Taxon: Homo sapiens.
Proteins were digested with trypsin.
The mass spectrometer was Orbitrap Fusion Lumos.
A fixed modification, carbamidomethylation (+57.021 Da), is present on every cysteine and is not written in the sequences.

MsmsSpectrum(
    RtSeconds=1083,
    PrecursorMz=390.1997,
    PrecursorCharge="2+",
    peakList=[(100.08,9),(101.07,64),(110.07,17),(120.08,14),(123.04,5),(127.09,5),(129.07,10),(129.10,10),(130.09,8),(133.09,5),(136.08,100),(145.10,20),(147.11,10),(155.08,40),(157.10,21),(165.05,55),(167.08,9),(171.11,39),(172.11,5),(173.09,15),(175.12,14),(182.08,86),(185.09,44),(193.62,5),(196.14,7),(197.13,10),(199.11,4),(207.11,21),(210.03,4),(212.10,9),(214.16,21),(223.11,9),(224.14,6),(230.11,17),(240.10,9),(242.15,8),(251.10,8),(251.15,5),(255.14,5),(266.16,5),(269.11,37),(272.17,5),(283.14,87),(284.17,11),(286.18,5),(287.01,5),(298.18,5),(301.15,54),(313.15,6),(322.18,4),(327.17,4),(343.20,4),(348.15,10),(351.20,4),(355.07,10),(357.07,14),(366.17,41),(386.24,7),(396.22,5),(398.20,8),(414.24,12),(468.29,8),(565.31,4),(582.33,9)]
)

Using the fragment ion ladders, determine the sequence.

The precursor is at m/z 390.1997, its charge is 2+, and its neutral mass is 778.385 Da.

The y ions, taken from the C-terminus, build up from water plus a proton (19.018):
y1 182.08: +163.06 = Y
y2 269.11: +87.03 = S
y3 366.17: +97.06 = P
Difference between MH+ and the last y ion: 413.22 = residues left unassigned

b series from the N-terminal end, starting value H+ (1.007):
b2 173.09: +172.08 = possibly A + T
b3 301.15: +128.06 = Q
b4 414.24: +113.09 = L/I
What remains between the final b ion and the whole peptide (MH+, less water)? 347.14 = residues left unassigned

From these steps alone: <gap 172.08>QLPSY. Any L could be I.

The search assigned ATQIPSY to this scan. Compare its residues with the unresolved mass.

172.08 Da is AT, whose residues add up to 172.085.
Total: 778.386 Da calculated, 778.385 Da from the precursor.

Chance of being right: 98%
Annotated peaks:
136.08: imm(Y)
283.14: b3-H2O
182.08: y1
101.07: imm(Q)
301.15: b3
185.09: int PS
366.17: y3
155.08: b2-H2O
269.11: y2
157.10: int PS-CO
214.16: int QI-CO
145.10: a2
230.11: int TQ
173.09: b2
414.24: b4
348.15: y3-H2O
212.10: int TQ-H2O
167.08: int PS-H2O
251.10: y2-H2O
242.15: int QI
386.24: a4
396.22: b4-H2O
298.18: int IPS
343.20: int TQI